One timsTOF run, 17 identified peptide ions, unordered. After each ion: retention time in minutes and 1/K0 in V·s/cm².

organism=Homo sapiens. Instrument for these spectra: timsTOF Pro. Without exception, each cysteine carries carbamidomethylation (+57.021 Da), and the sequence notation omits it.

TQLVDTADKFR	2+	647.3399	38.5	0.990
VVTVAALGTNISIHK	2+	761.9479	55.7	1.081
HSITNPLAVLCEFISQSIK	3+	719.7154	108.9	1.004
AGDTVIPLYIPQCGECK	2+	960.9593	71.5	1.134
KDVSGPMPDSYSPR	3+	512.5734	32.7	0.795
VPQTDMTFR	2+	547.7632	38.7	0.868
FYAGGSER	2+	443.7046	17.8	0.789
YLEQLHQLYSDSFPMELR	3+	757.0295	83.3	0.889
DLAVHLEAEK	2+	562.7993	39.4	0.891
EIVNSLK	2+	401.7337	28.0	0.774
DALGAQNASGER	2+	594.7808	21.5	0.875
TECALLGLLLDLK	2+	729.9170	105.4	1.037
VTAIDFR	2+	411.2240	39.9	0.780
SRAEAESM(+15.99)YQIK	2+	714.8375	21.5	0.986
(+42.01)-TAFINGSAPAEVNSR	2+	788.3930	96.9	1.047
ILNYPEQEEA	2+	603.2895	47.3	0.892
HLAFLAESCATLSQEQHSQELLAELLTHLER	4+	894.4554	99.6	1.112